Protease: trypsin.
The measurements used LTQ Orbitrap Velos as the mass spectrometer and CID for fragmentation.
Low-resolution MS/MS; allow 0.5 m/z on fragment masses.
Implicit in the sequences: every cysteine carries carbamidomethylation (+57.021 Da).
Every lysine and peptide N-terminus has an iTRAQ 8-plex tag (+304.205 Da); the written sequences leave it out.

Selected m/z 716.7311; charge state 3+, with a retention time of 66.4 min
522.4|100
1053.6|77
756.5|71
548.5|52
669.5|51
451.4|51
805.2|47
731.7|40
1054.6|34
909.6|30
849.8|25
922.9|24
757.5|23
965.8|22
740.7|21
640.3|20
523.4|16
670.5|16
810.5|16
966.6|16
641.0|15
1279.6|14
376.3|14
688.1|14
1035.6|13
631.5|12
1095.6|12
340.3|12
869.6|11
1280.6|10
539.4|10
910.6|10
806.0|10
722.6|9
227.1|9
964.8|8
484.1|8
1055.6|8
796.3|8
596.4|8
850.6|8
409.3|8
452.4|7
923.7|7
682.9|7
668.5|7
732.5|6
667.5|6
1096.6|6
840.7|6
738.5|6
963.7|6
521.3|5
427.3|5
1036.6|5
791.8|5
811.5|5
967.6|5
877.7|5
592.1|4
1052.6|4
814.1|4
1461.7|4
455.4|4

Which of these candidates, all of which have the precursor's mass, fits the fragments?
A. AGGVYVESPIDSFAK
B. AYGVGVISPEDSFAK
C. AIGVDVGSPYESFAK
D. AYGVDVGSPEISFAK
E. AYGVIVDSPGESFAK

Best fit: D

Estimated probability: 99%
Peak identities: y1 451.4, y2 522.4, y3 669.5, y4 756.5, y5 869.6, y7 1095.6, y7^2 548.5, y8^2 592.1, b1 376.3, b2 539.4, b3 596.4, b5 810.5, b6 909.6, b6^2 455.4, b7^2 484.1, b8 1053.6, b10 1279.6, b10^2 640.3, b12^2 740.7, b13^2 814.1, b14^2 849.8, y4-H2O 738.5, b2-H2O 521.3, b8-H2O 1035.6, b10-H2O^2 631.5, b11-H2O^2 688.1, b12-H2O^2 731.7, b14-H2O^2 840.7, a4 667.5, b13-H2O^2 or y13^2 805.2, y1 M+1 452.4, y2 M+1 523.4, y3 M+1 670.5, y4 M+1 757.5, b5 M+1 811.5, b6 M+1 910.6, b8-H2O M+1 1036.6, b8 M+1 1054.6, y7 M+1 1096.6, b10 M+1 1280.6